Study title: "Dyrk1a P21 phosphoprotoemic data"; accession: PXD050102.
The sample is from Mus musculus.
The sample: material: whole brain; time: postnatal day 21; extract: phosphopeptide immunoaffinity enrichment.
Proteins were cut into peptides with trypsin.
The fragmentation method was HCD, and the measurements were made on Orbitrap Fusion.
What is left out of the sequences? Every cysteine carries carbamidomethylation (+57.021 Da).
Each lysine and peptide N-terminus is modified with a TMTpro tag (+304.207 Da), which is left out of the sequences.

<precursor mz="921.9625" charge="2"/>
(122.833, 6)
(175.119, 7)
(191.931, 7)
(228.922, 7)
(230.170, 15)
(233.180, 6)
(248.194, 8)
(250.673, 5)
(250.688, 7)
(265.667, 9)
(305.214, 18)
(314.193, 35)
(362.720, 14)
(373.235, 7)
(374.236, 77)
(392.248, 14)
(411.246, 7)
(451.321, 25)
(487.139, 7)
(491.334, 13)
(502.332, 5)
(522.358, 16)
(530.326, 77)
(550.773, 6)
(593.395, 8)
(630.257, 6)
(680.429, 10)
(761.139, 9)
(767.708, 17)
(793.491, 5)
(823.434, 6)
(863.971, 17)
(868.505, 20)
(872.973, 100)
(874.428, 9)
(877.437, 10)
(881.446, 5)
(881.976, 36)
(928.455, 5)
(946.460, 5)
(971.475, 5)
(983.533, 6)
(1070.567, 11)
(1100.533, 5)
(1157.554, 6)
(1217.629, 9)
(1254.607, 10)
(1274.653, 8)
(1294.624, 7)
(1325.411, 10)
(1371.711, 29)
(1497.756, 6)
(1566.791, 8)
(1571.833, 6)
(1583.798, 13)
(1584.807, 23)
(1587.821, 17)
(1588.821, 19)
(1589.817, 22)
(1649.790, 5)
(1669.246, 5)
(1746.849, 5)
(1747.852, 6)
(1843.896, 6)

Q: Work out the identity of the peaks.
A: 451.321: y1, 522.358: y2, 593.395: y3, 680.429: y4, 868.505: y6, 983.533: y7, 1070.567: y8, 1217.629: y9, 1274.653: y10, 1371.711: y11, 877.437: b6-H3PO4, 1294.624: b11-H3PO4, 872.973: p-H3PO4(2+), 305.214: cleaved tag

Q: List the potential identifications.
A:
1) S(+79.97)PGFSDSTSAAK | near certain, 99%

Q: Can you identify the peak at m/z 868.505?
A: m/z 868.505 is assigned as y6, that is, the last 6 residues (STSAAK), charge 1+.